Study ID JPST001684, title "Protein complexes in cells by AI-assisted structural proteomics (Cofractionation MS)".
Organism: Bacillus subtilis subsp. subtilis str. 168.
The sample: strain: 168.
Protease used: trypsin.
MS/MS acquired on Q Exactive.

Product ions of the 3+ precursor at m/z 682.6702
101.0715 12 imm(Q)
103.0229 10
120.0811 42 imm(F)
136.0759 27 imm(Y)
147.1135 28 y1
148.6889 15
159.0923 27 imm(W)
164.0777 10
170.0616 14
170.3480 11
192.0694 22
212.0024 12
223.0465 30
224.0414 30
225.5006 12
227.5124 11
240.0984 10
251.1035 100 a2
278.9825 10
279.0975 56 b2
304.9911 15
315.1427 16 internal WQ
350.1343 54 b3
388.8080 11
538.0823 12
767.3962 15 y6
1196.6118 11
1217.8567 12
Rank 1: DYAVWQQQFIQSELYK
Certainty: 0.90
Not ruled out: none in contention
Modifications: none
Error: -0.3 ppm
Matched intensity: 59%
From protein: Surfactin synthase subunit 1 (srfAA, P27206)
Position in protein: 2259-2274
Protein's organism: Bacillus subtilis
Observed mass: 2044.989 Da